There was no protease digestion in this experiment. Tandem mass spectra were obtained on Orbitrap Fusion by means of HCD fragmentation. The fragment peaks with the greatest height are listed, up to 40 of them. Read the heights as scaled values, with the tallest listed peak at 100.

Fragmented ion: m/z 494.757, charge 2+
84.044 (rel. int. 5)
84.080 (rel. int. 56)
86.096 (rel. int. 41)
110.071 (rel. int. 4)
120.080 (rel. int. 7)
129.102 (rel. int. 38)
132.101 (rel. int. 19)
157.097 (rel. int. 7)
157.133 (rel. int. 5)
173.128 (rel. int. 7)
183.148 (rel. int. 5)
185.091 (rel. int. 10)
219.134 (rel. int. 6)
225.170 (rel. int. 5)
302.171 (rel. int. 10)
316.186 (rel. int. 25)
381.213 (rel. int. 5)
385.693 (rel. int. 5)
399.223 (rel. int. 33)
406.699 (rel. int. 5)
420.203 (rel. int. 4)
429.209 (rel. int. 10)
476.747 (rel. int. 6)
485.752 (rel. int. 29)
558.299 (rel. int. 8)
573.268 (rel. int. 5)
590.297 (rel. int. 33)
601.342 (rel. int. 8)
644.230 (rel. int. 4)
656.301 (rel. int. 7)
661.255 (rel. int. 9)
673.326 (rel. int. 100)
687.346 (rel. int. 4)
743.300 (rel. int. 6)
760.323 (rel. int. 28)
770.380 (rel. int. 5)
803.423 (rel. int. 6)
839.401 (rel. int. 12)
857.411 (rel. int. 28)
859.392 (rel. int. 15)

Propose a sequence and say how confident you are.
RLNSSDPSL 0.99

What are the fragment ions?
  673.33 b6
  86.10 imm(L/I)
  485.75 precursor-H2O++
  857.41 b8
  316.19 y3
  132.10 y1
  839.40 b8-H2O
  185.09 int. PS
  429.21 b8++
  558.30 b5
  157.10 int. PS-CO
  656.30 b6-NH3
  219.13 y2
  385.69 b7++
  770.38 b7
  420.20 b8-H2O++

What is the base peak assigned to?
The m/z 673.326 peak is b6, meaning the first 6 residues (RLNSSD), charge 1+.

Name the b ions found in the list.
b5, b6, b7 and b8.

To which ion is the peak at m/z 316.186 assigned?
At m/z 316.186 the ion is y3, which denotes the last 3 residues (PSL), charge 1+.

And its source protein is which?
Probable ATP-dependent RNA helicase DDX20 (DDX20, Q9UHI6), residues 265 to 273.